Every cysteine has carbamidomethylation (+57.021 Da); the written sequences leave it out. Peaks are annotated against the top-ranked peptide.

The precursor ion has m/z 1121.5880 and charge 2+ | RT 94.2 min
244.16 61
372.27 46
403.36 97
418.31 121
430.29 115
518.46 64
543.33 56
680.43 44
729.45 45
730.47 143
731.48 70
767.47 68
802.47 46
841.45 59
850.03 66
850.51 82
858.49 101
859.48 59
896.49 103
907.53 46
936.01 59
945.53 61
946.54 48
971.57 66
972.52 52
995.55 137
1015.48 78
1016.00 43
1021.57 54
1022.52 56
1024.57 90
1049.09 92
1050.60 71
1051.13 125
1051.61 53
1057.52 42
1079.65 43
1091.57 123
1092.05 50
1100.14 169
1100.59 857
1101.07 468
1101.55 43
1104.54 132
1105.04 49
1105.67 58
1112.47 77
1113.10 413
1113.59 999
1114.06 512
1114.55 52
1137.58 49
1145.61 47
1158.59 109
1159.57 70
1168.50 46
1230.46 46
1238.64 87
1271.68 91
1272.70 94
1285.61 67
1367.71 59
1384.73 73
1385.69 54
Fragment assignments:
403.36 → y3
518.46 → y4
730.47 → y6
995.55 → y8
1158.59 → y9
1271.68 → y10
850.51 → y14(2+)
1050.60 → y18(2+)
244.16 → b2
430.29 → b4
543.33 → b5
971.57 → b9
858.49 → b8 or y7
972.52 → b9 M+1
1159.57 → y9 M+1
Candidates:
1) [Carbamyl]-VTEGLTDVILYHQPDDKKK - strong, 85%
Modified residues: carbamylation on the N-terminus
Theoretical neutral mass: 2241.1641 Da
Intensity explained: 17%
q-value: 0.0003
Organism: Homo sapiens
Order not shown by the fragments: E3-G4, T6-I9, H12-Q13, P14-D15

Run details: Sample: Homo sapiens. Digested with trypsin. MS/MS on Orbitrap Fusion Lumos, fragmentation by HCD. Low-resolution MS/MS; allow 0.5 m/z on fragment masses.